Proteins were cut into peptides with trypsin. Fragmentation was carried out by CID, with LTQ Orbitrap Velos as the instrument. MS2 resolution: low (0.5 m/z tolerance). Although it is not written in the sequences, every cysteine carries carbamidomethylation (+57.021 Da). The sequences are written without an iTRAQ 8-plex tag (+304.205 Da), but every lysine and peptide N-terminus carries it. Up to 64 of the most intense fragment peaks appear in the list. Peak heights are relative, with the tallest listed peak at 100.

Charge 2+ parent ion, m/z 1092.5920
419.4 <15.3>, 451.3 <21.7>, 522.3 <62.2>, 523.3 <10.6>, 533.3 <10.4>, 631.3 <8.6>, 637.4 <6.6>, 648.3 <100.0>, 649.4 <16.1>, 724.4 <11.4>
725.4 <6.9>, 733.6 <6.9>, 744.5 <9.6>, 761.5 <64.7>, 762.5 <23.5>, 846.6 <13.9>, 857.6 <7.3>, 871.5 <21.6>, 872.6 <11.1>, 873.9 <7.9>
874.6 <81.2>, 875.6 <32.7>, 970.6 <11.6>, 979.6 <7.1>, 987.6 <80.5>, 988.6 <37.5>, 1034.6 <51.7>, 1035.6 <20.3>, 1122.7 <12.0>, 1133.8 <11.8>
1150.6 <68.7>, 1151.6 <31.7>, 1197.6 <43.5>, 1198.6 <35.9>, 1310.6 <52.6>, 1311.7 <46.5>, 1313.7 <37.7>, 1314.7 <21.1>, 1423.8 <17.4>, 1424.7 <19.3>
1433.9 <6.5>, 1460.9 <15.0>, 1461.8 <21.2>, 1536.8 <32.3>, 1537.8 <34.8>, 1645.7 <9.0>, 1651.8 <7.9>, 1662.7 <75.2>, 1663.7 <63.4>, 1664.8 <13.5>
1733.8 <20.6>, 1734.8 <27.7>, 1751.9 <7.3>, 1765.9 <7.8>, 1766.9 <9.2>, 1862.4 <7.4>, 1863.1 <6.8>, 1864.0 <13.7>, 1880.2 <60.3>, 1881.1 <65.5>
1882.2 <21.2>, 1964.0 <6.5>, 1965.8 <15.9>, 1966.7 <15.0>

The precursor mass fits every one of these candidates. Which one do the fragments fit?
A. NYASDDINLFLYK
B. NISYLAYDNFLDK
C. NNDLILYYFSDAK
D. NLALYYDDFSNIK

Candidate C: NNDLILYYFSDAK.

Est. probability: 0.99
Fragment matches:
- y_1, 451.3
- y_2, 522.3
- y_3, 637.4
- y_4, 724.4
- y_5, 871.5
- y_6, 1034.6
- y_7, 1197.6
- y_8, 1310.6
- y_9, 1423.8
- y_10, 1536.8
- y_11, 1651.8
- y_12, 1765.9
- b_1, 419.4
- b_2, 533.3
- b_3, 648.3
- b_4, 761.5
- b_5, 874.6
- b_6, 987.6
- b_7, 1150.6
- b_8, 1313.7
- b_9, 1460.9
- b_11, 1662.7
- b_12, 1733.8
- b_3-NH3, 631.3
- b_4-NH3, 744.5
- b_5-NH3, 857.6
- b_6-NH3, 970.6
- b_11-NH3, 1645.7
- a_4, 733.6
- a_5, 846.6
- a_7, 1122.7
- y_2 13C, 523.3
- b_3 13C, 649.4
- y_4 13C, 725.4
- b_4 13C, 762.5
- y_5 13C, 872.6
- b_5 13C, 875.6
- b_6 13C, 988.6
- y_6 13C, 1035.6
- b_7 13C, 1151.6
- y_7 13C, 1198.6
- y_8 13C, 1311.7
- b_8 13C, 1314.7
- y_9 13C, 1424.7
- y_10 13C, 1537.8
- b_11 13C, 1663.7
- y_12 13C, 1766.9